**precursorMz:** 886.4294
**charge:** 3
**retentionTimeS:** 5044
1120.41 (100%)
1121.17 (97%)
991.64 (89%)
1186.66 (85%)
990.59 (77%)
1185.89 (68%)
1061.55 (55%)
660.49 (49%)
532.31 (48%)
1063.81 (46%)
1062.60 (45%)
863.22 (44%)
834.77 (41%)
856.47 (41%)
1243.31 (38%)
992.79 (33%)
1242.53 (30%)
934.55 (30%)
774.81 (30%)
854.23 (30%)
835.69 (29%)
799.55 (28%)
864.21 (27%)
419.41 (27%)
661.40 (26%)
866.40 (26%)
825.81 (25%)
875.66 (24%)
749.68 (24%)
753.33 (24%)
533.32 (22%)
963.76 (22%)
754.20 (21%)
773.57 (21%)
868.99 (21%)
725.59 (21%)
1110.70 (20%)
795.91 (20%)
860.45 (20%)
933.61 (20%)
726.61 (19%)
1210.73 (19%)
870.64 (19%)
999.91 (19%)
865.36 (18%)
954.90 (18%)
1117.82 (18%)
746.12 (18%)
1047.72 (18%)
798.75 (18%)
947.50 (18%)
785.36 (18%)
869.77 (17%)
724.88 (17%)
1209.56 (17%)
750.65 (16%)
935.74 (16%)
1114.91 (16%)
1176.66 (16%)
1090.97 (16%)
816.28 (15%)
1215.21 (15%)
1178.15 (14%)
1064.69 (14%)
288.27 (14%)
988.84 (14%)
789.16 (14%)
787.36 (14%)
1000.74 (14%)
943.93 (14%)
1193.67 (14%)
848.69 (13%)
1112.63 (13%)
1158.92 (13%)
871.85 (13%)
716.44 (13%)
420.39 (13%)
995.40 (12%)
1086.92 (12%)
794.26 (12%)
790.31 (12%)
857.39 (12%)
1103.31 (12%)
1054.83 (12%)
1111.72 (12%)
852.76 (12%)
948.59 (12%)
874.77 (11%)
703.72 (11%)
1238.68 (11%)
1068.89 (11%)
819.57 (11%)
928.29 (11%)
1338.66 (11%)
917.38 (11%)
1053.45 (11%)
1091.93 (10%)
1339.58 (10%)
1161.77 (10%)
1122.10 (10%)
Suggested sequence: TQLSSQSSQYVQC(+57.02)VAGC(+57.02)LQLMLR
Confidence: 99%
Modified residues: carbamidomethylation on C13 and carbamidomethylation on C17 | Formula: C110H185N33O37S3 | Monoisotopic mass: 2656.2771 Da | Precursor mass error: -4.0 ppm | Matched intensity: 38% | Bonds covered: 16 of 22 | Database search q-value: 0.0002 | Source protein: V-type proton ATPase subunit H (Atp6v1h, A0A0A6YX18) | Taxon: Mus musculus | Precursor neutral mass: 2656.266 Da | Order taken from the database: T1-S4, S5-S7, Q12-C13
Annotation: 288.27 -> y2+; 419.41 -> y3+; 532.31 -> y4+; 660.49 -> y5+; 773.57 -> y6+; 933.61 -> y7+; 990.59 -> y8+; 1061.55 -> y9+; 724.88 -> y12++; 963.76 -> y16++; 1114.91 -> y19++; 819.57 -> b8+; 947.50 -> b9+; 1110.70 -> b10+; 1209.56 -> b11+; 749.68 -> b13++; 834.77 -> b15++; 863.22 -> b16++; 1063.81 -> b19++; 1120.41 -> b20++; 1185.89 -> b21++; 1242.53 -> b22++; 533.32 -> y4+ isotope; 661.40 -> y5+ isotope; 948.59 -> b9+ isotope; 1062.60 -> y9+ isotope; 1111.72 -> b10+ isotope

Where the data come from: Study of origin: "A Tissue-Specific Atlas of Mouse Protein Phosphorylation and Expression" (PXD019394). The sample is from Mus musculus. Sample conditions: run type: fraction series; material: brain; extract: whole proteome, in-gel tryptic digest; fraction: 8. Digestion of the proteins employed trypsin. Instrument: LTQ Orbitrap, CID. Fragment masses are of low resolution, good to about 0.5 m/z.